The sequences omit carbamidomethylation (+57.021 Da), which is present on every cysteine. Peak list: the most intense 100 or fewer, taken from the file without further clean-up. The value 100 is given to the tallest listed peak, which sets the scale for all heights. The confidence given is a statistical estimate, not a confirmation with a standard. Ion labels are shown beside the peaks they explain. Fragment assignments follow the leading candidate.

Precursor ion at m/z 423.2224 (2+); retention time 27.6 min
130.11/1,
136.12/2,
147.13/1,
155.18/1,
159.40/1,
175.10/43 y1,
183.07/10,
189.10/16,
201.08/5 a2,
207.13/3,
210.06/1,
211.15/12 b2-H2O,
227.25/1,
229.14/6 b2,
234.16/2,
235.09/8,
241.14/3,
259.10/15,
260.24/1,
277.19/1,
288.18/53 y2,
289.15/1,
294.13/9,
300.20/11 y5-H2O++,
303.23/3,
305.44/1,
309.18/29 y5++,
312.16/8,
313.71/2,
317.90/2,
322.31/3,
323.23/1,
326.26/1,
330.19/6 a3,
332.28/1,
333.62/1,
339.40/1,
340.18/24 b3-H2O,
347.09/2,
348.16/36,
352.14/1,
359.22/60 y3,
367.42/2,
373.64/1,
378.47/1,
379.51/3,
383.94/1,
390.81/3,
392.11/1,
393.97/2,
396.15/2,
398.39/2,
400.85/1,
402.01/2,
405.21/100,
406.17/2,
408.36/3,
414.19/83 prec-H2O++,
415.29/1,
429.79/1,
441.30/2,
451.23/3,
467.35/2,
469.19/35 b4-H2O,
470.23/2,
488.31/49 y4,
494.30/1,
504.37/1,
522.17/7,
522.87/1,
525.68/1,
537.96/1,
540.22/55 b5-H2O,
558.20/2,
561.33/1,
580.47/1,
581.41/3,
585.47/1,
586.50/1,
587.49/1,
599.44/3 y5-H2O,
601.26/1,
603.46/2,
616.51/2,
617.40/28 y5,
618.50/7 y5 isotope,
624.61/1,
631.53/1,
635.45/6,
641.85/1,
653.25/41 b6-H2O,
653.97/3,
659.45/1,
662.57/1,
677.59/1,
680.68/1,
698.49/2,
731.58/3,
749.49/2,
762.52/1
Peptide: EVEEALR
Conf.: 98%
PTMs: none | Molecular formula: C35H60N10O14 | Calculated mass: 844.4290 Da | Bonds covered: 5 of 6 | Source protein: Cell shape-determining protein Mbl (mbl, P39751) | Order not fixed by the main ion series: E1-V2

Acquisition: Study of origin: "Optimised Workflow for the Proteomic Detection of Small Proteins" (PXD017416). Species sampled: Bacillus subtilis subsp. subtilis str. 168. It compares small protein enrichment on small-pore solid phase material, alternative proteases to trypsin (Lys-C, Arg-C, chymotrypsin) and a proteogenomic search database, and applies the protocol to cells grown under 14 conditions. The sample: strain: 168 trp+; material: cells; extract: trypsin digest; method: LTQ Orbitrap Elite, CID. Digestion was done with trypsin. The data were collected using CID fragmentation. Low-resolution MS/MS; allow 0.5 m/z on fragment masses.